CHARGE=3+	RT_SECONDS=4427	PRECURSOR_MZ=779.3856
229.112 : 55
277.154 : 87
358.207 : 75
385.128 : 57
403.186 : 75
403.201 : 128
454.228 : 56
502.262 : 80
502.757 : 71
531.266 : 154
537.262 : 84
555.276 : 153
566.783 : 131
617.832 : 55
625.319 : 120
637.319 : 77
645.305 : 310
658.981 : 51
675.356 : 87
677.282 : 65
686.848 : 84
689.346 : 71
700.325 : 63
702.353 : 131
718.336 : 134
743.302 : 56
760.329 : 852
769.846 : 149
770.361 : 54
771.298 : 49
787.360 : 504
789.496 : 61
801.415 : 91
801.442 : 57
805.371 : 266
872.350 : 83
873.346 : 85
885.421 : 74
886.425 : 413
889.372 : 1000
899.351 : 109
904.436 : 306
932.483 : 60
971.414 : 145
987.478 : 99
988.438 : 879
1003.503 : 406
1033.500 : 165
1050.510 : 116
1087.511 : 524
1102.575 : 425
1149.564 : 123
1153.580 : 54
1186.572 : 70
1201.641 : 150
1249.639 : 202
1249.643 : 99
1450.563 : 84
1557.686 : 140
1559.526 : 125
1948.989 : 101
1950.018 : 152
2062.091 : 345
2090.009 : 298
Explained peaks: 889.372 [y7], 988.438 [y8], 760.329 [y6], 1087.511 [y9], 645.305 [y5], 2090.009 [y18], 1033.500 [b9-H2O], 531.266 [y4], 555.276 [int. PLDQT], 971.414 [y8-NH3], 718.336 [int. PLDQTY], 403.201 [y3], 1249.643 [b11], 801.415 [b7], 873.346 [y7-NH3 13C], 686.848 [y12^2], 872.350 [y7-NH3], 1186.572 [y10], 743.302 [y6-NH3], 454.228 [int. PLDQ]
Candidate: FVPLDQTYSVVVVEDNQNNR
Confidence: high, 99%
Chemical formula: C102H158N28O35
Error: -4.0 ppm
Cleavages seen: 11 of 19
Measured neutral mass: 2335.135 Da
Residues whose order the peaks leave open: F1-V2, P3-T7, S9-V10, N18-R20

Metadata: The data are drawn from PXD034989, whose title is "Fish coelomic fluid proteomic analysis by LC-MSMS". The protein sample was treated with trypsin for digestion. Spectra were acquired on timsTOF Pro.